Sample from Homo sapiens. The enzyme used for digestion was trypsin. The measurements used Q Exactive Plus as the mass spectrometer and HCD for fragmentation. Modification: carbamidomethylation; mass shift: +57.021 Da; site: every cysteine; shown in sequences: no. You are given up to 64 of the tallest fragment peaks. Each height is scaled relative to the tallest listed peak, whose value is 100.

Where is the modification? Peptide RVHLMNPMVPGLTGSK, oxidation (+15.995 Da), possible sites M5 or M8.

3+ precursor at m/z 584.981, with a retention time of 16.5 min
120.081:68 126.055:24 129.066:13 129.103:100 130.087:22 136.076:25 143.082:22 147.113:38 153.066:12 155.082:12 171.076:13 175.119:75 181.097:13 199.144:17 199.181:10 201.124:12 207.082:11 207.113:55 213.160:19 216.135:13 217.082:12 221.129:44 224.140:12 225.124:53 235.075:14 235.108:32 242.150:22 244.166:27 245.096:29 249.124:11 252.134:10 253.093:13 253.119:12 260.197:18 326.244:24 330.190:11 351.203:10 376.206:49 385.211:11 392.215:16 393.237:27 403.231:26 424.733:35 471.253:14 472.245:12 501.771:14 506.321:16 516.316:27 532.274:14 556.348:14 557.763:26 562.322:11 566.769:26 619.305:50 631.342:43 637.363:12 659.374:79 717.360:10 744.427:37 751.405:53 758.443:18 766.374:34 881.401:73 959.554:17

With the modification on M8 there is a fit to b7 2+ at 424.733, y10 2+ at 501.771 and b5 at 637.363; with it on M5 there is not. The site is M8, that is, RVHLMNPM[Oxidation]VPGLTGSK.

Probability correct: 99%
Fragment matches:
129.103  y1-H2O
130.087  y1-NH3
147.113  y1
216.135  y2-H2O
330.190  y7 2+
376.206  b6 2+
392.215  y4
393.237  b3
424.733  b7 2+
501.771  y10 2+
506.321  b4
562.322  y6
637.363  b5
659.374  y7
751.405  b6
758.443  y8
Probably mixed in: M[Oxidation]SSSEEESKIDLLDR, 3+, precursor 585.61. Ions: y1 175.119, b2 235.075, y3 403.231, y4 516.316, y5 631.342, y6 744.427, y8 959.554